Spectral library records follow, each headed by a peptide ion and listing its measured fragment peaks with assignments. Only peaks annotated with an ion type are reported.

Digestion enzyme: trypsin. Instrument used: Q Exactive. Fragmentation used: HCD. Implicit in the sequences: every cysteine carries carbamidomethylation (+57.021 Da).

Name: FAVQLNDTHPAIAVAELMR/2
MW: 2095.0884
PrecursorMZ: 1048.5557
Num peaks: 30
175.119 27 y1
219.113 16 b2
228.135 9 int. VQ
299.170 6 int. AVQ
318.181 7 b3
419.241 8 y3
446.239 13 b4
559.328 7 b5
619.327 12 y5
718.393 9 y6
769.394 9 y14++
788.396 7 b7
789.430 20 y7
825.939 10 y15++
881.449 13 y16-NH3++
889.962 14 y16++
939.499 14 y17++
1008.494 8 b9-H2O
1009.491 10 b9-NH3
1026.502 32 b9
1039.533 23 precursor-H2O++
1040.036 38 precursor-NH3++
1070.604 100 y10
1194.582 6 b11
1207.663 24 y11
1307.687 7 b12
1308.704 26 y12
1423.745 12 y13
1537.778 24 y14
1650.860 13 y15
ID confidence: firm

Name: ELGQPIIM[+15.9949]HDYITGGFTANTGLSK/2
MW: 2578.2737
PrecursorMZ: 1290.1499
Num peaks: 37
186.087 11 int. GQ
234.145 14 y2
299.171 12 int. LGQ
404.251 21 y4
410.203 12 b4-H2O
428.215 9 b4
505.298 16 y5
619.342 19 y6
638.352 12 b6
690.378 15 y7
751.441 8 b7
791.427 17 y8
995.512 9 y10
1035.527 7 b9
1044.543 18 y20-CH4SO++
1052.534 21 y11
1076.539 37 y20++
1077.041 72 y20++ isotope
1132.550 9 b10-H2O
1150.565 10 b10
1153.584 32 y12
1169.078 8 y22++
1169.580 18 y22++ isotope
1249.639 53 y13-NH3
1266.673 8 y13
1281.639 100 precursor-NH3++
1362.701 8 b12-CH4SO
1426.699 10 b12
1427.698 12 b12 isotope
1429.734 17 y14
1544.757 15 y15
1681.817 20 y16
1764.847 12 y17-CH4SO
1765.864 15 y17-CH4SO isotope
1828.853 15 y17
1829.855 19 y17 isotope
2152.071 7 y20
ID confidence: firm